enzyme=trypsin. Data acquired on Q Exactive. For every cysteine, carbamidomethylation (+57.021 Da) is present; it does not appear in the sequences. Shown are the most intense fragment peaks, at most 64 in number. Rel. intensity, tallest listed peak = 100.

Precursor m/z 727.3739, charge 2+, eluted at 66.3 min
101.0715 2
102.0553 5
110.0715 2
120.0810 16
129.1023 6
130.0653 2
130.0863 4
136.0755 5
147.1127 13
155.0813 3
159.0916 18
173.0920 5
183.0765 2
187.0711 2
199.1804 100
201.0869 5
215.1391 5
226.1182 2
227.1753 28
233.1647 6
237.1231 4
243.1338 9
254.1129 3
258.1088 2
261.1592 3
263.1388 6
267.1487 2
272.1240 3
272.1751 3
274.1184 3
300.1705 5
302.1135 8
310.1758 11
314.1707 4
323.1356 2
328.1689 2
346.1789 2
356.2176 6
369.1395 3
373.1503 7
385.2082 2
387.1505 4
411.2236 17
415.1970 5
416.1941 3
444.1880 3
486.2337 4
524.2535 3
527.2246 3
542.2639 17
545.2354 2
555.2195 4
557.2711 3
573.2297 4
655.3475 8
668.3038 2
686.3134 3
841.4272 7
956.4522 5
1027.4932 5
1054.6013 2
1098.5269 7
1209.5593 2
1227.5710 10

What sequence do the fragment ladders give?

Taking the precursor at m/z 727.3739 with its charge of 2+, we get a neutral mass of 1452.733 Da.

Series: y; read from: C-terminus; start: water plus a proton (19.018):
y1 147.1127: +128.0949 = K
y2 310.1758: +163.0631 = Y
y3 411.2236: +101.0478 = T
y4 542.2639: +131.0403 = M
y5 655.3475: +113.0836 = L/I
y6 841.4272: +186.0797 = W
y7 956.4522: +115.0250 = D
y8 1027.4932: +71.0410 = A
y9 1098.5269: +71.0337 = A
y10 1227.5710: +129.0441 = E
Whole peptide (MH+) minus the last y ion: 226.17 = possibly L/I + L/I

b series from the N-terminal end, starting value H+ (1.007):
b2 227.1753: +226.1680 = possibly L/I + L/I
b3 356.2176: +129.0423 = E

Together the steps give (226.1680 Da)EAADWLMTYK, with each open stretch written as its mass. Any L could be I.

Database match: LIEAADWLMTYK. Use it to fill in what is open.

226.1680 Da is LI, whose residues add up to 226.168.
Peptide mass: 1452.732 Da (calculated).

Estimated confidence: confident
Peak assignments: 102.0553: immonium E | 129.1023: y1-H2O | 130.0863: y1-NH3 | 136.0755: immonium Y | 147.1127: y1 | 159.0916: immonium W | 173.0920: int. EA-CO | 183.0765: int. EA-H2O | 187.0711: int. AD | 199.1804: a2 | 201.0869: int. EA | 215.1391: int. IE-CO | 227.1753: b2 | 243.1338: int. IE | 254.1129: int. EAA-H2O | 258.1088: int. AAD | 272.1240: int. EAA | 272.1751: int. WL-CO | 274.1184: int. DW-CO | 300.1705: int. WL | 302.1135: int. DW | 310.1758: y2 | 314.1707: int. IEA | 328.1689: int. LMT-H2O | 346.1789: int. LMT | 356.2176: b3 | 373.1503: int. ADW | 385.2082: int. IEAA | 387.1505: int. EAAD | 411.2236: y3 | 415.1970: int. DWL | 444.1880: int. AADW | 486.2337: int. ADWL | 524.2535: y4-H2O | 542.2639: y4 | 655.3475: y5 | 841.4272: y6 | 956.4522: y7 | 1027.4932: y8 | 1098.5269: y9 | 1209.5593: y10-H2O | 1227.5710: y10